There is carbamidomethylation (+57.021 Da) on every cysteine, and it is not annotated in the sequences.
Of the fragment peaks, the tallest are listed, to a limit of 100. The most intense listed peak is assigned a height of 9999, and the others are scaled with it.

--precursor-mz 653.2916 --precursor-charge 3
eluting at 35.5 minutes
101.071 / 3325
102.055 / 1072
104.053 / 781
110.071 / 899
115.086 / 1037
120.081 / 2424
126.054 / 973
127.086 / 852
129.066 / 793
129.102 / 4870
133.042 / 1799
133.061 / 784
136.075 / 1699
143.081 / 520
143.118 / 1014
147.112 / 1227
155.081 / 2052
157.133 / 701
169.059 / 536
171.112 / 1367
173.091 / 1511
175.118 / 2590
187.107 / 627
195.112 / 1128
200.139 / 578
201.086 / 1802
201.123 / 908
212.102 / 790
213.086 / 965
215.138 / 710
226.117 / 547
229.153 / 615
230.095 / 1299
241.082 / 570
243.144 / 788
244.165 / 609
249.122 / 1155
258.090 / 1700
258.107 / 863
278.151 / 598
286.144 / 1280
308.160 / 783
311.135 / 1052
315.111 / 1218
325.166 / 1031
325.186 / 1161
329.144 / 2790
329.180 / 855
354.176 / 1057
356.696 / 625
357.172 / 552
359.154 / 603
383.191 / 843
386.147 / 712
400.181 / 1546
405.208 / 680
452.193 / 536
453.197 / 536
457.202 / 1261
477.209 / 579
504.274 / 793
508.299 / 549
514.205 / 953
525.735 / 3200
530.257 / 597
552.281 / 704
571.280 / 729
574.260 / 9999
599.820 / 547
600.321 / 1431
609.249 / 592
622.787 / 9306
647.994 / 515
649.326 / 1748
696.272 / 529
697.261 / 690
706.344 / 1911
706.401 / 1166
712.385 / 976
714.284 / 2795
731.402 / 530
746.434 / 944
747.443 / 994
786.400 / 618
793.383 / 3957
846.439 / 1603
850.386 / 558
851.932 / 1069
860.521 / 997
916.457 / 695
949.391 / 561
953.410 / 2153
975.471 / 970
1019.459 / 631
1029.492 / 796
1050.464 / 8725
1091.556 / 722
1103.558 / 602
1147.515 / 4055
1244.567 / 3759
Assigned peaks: 101.07 = immonium Q, 102.06 = immonium E, 120.08 = immonium F, 127.09 = internal GP-CO, 129.07 = internal AG, 133.04 = immonium C(cam), 155.08 = internal GP, 173.09 = a2, 175.12 = y1, 195.11 = internal PP, 201.09 = b2, 226.12 = internal AGP, 230.10 = internal PC-CO, 249.12 = internal FT, 258.09 = internal PC, 258.11 = internal EQ, 311.14 = b3-H2O, 315.11 = internal GPC, 325.17 = y5++, 329.14 = b3, 354.18 = internal QAGP, 386.15 = internal AGPC, 400.18 = b4, 405.21 = y3, 452.19 = internal PCPP, 457.20 = b5, 477.21 = y8++, 525.74 = y9++, 552.28 = y4, 574.26 = y10++, 622.79 = y11++, 649.33 = y5, 696.27 = b7-H2O, 697.26 = b7-NH3, 706.34 = y6, 714.28 = b7, 793.38 = y7, 953.41 = y8, 1050.46 = y9, 1147.52 = y10, 1244.57 = y11
Peptide: AEQAGPCPPPCSGPFTER, probability 99%
PTMs: only the fixed ones
Mass error: +3.6 ppm
Backbone bonds with an ion: 14 of 17
Measured neutral mass: 1956.853 Da
Residues the ladder does not order: A1-E2, P6-C7, T16-E17

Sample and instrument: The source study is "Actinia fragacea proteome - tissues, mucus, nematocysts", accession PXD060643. The sample material stems from Actinia fragacea. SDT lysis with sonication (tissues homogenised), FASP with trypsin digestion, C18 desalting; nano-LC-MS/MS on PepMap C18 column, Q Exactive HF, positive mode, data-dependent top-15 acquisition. Conditions of this sample: extract: SDT buffer protein extract, trypsin digest. The proteins had been digested by trypsin. Instrument = Q Exactive HF.